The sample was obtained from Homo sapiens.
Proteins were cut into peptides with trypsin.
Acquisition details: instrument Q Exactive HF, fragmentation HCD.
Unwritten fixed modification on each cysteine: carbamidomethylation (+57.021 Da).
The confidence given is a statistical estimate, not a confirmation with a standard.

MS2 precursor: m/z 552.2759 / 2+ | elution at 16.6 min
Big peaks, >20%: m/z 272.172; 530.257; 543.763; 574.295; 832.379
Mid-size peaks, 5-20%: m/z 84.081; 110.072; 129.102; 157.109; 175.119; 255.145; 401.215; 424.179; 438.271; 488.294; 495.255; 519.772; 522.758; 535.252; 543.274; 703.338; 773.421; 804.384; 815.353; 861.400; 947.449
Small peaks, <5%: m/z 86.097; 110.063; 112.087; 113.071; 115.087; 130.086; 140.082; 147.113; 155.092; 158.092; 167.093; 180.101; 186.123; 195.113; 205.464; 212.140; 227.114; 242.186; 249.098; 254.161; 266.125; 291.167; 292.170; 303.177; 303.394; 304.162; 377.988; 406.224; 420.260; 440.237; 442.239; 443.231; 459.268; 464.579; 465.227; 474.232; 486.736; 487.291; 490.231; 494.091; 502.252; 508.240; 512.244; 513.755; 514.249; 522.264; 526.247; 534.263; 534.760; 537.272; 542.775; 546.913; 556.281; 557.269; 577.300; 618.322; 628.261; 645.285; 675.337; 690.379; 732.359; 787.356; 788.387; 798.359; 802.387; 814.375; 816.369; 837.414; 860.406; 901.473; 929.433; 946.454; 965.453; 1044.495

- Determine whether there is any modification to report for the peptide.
  No, nothing to report.

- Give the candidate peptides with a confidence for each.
  RSSKDEEPR (high, 99%)

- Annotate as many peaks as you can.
  84.08 immonium K-NH3 | 112.09 immonium R-NH3 | 157.11 y1-H2O+ | 158.09 y1-NH3+ | 175.12 y1+ | 227.11 b2-NH3+ | 254.16 y2-H2O+ | 255.15 y2-NH3+ | 272.17 y2+ | 303.18 a3+ | 401.22 y3+ | 442.24 b4-NH3+ | 459.27 b4+ | 512.24 y4-H2O+ | 530.26 y4+ | 543.27 parent-H2O++ | 543.76 parent-NH3++ | 556.28 b5-H2O+ | 557.27 b5-NH3+ | 574.30 b5+ | 628.26 y5-NH3+ | 645.29 y5+ | 703.34 b6+ | 804.38 a7+ | 814.38 b7-H2O+ | 815.35 b7-NH3+ | 832.38 b7+ | 860.41 y7+ | 929.43 b8+ | 947.45 y8+